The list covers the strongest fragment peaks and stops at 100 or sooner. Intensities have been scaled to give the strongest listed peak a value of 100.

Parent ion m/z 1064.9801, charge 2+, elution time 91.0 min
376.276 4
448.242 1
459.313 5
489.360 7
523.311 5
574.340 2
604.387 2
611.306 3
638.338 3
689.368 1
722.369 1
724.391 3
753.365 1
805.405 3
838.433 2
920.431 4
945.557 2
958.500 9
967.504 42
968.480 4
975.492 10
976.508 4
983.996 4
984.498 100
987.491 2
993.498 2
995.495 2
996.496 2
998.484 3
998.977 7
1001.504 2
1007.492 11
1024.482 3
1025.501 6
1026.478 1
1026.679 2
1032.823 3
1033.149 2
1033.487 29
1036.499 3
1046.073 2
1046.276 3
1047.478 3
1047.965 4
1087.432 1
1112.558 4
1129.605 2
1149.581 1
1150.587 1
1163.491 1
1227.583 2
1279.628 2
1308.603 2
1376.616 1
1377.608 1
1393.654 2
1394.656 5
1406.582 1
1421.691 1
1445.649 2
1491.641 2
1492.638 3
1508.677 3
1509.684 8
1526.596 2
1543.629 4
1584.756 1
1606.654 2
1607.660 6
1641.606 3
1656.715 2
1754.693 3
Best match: [TMT6plex]-SMYLNES[Phospho]LEDDM[Oxidation]K[TMT6plex] (0.90)
Modified residues: a TMT 6/10/11-plex tag on the N-terminus, phosphorylation on S7, oxidation on M12 and a TMT 6/10/11-plex tag on K13 | Chemical formula: C81[13C]8H144N17[15N]2O34PS2 | Error: -2.6 ppm | Explained intensity: 13% | Backbone bonds with an ion: 9 of 12 | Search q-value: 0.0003 | Protein match: Secreted ookinete protein, putative (PF3D7_0108700, Q8I255) | Residues: 879-891 | Taxon: Plasmodium falciparum | Observed mass: 2127.946 Da | Order taken from the database: S1-M2, E6-S7, L8-E9
Assignments:
m/z 523.311: y2
m/z 459.313: y2-CH4SO
m/z 376.276: y1
m/z 638.338: y3
m/z 1492.638: b10 isotope
m/z 611.306: b3
m/z 1036.499: b7-H3PO4
m/z 1508.677: b11-H3PO4
m/z 724.391: b4
m/z 838.433: b5
m/z 1393.654: b10-H3PO4
m/z 574.340: y3-CH4SO
m/z 996.496: y6 isotope
m/z 995.495: y6
m/z 1491.641: b10
m/z 1606.654: b11
m/z 753.365: y4
m/z 1150.587: b8-H3PO4 isotope
m/z 448.242: b2
m/z 1149.581: b8-H3PO4
m/z 689.368: y4-CH4SO

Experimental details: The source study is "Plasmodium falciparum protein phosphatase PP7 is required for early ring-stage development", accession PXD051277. Source organism: Plasmodium falciparum 3D7. The sample: strain: 3D7 DiCre PP7-HA:loxP; material: schizonts (saponin-lysed parasite pellet); medium: RPMI 1640 with Albumax II in human erythrocytes; extract: SMOAC phosphopeptide enrichment, basic reversed-phase fractionation; tmt channels: vehicle (DMSO) vs rapamycin-induced PP7 disruption, 5 each; fraction: fraction 4. Proteolysis was carried out with trypsin. Acquired on Orbitrap Eclipse with CID.